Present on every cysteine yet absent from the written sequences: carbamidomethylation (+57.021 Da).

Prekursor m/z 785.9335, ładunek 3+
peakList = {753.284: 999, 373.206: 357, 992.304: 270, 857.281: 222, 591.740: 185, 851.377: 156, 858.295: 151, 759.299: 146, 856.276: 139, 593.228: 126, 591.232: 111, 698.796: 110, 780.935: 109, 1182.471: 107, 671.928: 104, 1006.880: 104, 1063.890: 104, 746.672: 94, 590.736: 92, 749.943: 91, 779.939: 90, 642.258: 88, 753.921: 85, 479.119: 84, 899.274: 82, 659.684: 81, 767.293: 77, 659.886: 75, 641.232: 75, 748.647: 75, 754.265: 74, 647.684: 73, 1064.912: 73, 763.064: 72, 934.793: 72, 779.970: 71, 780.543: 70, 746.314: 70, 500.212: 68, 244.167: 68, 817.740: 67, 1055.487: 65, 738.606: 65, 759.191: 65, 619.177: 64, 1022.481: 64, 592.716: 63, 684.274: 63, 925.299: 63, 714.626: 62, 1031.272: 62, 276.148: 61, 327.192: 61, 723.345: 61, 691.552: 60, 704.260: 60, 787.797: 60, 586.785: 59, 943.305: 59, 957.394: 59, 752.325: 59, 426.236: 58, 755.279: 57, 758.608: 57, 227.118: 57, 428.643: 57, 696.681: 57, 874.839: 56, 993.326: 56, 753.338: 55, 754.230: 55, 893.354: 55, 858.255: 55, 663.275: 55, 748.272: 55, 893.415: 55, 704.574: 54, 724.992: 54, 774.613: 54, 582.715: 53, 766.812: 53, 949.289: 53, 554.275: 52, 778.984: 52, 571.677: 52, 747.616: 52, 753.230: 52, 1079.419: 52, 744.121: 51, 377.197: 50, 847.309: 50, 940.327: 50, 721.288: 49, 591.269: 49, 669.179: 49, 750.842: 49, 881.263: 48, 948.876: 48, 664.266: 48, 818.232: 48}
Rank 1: MDDDSYS[Phospho]HHS[Phospho]GLEYADPEK
Conf.: 0.30
Close rivals: MDDDSY[Phospho]SHHS[Phospho]GLEYADPEK (0.30); MDDDS[Phospho]YSHHS[Phospho]GLEYADPEK (0.25); MDDDS[Phospho]YS[Phospho]HHSGLEYADPEK (0.05)
Same sequence; the site is what is uncertain.
Source protein: Caveolin-2 (CAV2, P51636)
Protein positions: 14-32
Species: Homo sapiens
Peak identities for the first candidate: p-H3PO4+++ (753.28) | y3 (373.21) | b16++ (992.30) | y7 (851.38) | y18-H3PO4++ (1063.89) | p-H2O+++ (779.94) | b14++ (899.27) | b11-H3PO4++ (647.68) | b15++ (934.79) | b13++ (817.74) | b10-H3PO4++ (619.18) | b8 (1031.27) | b16-H3PO4++ (943.31) | b11++ (696.68) | y11++ (663.28) | b12++ (753.23) | y16-H3PO4++ (948.88)

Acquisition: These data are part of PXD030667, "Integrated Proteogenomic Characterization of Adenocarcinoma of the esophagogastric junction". Sampled organism(s): Homo sapiens. enzyme=trypsin. Data acquired on autoflex.